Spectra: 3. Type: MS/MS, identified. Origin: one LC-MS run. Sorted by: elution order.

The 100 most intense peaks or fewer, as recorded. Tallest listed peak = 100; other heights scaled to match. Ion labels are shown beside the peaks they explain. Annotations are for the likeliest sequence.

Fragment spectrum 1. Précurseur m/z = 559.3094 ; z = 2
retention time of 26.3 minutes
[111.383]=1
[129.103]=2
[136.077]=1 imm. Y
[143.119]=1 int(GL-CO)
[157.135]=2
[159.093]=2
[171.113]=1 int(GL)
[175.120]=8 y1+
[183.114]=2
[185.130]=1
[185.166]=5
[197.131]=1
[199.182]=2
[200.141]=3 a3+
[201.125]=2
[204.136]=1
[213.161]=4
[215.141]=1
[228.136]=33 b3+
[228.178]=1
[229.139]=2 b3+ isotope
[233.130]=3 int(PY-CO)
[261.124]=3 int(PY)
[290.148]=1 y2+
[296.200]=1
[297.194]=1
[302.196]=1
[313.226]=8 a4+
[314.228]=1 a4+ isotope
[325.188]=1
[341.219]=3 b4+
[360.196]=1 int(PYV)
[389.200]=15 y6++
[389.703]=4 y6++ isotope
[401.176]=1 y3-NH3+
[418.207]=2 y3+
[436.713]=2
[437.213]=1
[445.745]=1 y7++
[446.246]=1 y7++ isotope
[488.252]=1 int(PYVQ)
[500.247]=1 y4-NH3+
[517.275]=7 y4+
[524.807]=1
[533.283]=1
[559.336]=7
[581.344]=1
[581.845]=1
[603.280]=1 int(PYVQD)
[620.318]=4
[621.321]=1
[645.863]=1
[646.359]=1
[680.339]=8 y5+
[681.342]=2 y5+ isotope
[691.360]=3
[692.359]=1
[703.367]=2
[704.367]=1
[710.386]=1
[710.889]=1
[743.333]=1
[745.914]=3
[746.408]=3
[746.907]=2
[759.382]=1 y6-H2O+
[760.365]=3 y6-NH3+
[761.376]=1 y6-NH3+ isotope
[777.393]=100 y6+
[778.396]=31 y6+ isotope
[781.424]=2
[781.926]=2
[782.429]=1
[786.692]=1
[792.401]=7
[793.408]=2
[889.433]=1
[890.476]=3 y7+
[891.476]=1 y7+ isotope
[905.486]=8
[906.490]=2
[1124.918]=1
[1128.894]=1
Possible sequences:
1. GGLIPYVQDR: 0.99

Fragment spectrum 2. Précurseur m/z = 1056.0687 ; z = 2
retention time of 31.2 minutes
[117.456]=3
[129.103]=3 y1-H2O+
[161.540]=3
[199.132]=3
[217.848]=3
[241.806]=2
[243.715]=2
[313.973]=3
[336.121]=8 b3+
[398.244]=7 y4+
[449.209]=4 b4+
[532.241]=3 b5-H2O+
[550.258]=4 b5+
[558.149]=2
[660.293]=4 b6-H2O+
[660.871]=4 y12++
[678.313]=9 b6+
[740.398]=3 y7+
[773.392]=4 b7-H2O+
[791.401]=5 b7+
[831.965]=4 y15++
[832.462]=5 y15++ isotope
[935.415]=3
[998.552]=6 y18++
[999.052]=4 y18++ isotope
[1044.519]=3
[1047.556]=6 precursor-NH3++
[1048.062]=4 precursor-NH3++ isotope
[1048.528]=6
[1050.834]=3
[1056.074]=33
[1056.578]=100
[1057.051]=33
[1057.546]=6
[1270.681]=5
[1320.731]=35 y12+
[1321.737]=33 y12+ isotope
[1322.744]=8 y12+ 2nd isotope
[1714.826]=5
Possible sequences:
1. DYGLTQIPIEQLGREPGPK: 0.90

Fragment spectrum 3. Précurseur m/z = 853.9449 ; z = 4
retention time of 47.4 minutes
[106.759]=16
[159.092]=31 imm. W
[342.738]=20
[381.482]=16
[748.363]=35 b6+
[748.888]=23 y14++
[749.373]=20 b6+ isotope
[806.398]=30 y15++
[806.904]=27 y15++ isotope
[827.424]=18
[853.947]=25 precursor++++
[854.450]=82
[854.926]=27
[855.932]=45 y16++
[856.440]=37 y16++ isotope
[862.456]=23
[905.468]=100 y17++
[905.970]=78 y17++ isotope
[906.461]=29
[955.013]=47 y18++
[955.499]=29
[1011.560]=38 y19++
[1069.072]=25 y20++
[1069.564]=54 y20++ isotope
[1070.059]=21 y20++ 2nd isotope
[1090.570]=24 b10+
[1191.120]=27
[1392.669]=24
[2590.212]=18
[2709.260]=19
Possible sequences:
1. SRFEDLITAGWDLVVVDEAHRLGGSTDQVAR: 0.90

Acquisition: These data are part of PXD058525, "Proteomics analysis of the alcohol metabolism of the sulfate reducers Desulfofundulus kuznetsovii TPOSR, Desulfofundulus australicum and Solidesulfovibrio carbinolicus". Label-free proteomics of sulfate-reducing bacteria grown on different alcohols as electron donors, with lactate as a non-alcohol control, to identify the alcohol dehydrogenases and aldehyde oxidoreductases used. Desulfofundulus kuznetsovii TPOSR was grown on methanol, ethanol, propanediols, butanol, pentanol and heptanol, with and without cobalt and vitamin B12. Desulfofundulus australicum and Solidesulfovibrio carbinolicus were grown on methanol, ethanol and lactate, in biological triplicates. Experimental condition: material: cells; genotype: wild type; treatment: electron donor: ethanol; dose: 20 mM; medium: sulfate basal medium with cobalt and vitamin B12; time: mid-exponential phase. Proteolysis: trypsin. Acquisition details: instrument Orbitrap Exploris 480, fragmentation HCD.